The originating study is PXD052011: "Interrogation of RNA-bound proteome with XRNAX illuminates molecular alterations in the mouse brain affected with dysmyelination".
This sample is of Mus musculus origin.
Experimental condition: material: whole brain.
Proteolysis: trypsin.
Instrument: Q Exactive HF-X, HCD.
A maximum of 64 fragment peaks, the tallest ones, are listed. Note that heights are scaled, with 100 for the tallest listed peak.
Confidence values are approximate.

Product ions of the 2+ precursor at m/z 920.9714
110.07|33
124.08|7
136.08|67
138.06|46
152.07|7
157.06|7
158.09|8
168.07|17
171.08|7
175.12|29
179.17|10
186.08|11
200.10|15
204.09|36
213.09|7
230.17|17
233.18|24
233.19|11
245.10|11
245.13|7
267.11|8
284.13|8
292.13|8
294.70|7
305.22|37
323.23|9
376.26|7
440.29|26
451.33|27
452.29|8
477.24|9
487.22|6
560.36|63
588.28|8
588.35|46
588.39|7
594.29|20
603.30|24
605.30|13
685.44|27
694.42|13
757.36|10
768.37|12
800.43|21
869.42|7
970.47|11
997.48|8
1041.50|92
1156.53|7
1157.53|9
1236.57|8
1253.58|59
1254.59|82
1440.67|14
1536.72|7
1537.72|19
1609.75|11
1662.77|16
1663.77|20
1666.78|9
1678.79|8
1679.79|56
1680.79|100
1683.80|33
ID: [TMTpro]-PWPDATTYGAGSASR
ID confidence: 0.99
Also possible: nothing close
Modified residues: a TMTpro tag on the N-terminus
Monoisotopic mass: 1839.9076 Da
Bond coverage: 9 of 14
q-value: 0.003
From protein: Thyroid hormone receptor-associated protein 3 (Thrap3, Q569Z6)
Organism: Mus musculus
Fragment ions:
  175.12 y1 +R
  477.24 y5
  605.30 y7 +GA
  768.37 y8 +Y
  869.42 y9 +T
  970.47 y10 +T
  1041.50 y11 +A
  1156.53 y12 +D
  1253.58 y13 +P
  588.35 b2 +[TMTpro]-PW
  800.43 b4 +PD
  158.09 y1-NH3
  245.13 y2-NH3
  588.28 y7-NH3
  560.36 a2
  284.13 internal PDA
  292.13 internal YGA
  136.08 immonium Y
  305.22 whole tag
  1157.53 y12 isotope
  1254.59 y13 isotope